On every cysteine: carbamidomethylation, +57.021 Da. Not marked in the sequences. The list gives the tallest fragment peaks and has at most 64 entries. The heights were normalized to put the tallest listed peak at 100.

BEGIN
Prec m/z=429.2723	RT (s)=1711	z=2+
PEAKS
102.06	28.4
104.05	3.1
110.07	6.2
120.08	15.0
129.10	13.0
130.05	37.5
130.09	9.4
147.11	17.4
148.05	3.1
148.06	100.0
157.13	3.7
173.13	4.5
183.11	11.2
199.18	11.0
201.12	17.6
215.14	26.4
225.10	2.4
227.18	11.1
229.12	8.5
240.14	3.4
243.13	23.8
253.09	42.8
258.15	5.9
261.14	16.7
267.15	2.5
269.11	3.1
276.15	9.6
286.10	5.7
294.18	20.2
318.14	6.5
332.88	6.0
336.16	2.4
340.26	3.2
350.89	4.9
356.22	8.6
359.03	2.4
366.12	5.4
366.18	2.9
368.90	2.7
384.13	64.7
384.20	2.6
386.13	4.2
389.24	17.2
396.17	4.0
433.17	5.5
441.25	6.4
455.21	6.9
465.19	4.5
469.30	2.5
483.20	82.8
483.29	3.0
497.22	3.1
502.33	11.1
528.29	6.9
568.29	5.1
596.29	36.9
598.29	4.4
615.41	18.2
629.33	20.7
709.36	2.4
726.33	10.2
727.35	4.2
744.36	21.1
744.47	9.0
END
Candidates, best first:
* IEIILEK [70%]
Neutral mass: 856.530 Da
Fragment ions:
102.06	imm. E
129.10	y1-H2O
130.09	y1-NH3
147.11	y1
215.14	a2
243.13	b2
258.15	y2-H2O
276.15	y2
356.22	b3
389.24	y3
469.30	b4
502.33	y4
615.41	y5

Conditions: Recorded for this sample: organism: Plasmodium falciparum; strain: NF54; extract: streptavidin pull-down of biotinylated proteins; method: nanoLC-MS/MS Orbitrap Exploris 480 DDA positive mode. Proteins were subjected to digestion with trypsin. Precursor fragmentation: HCD.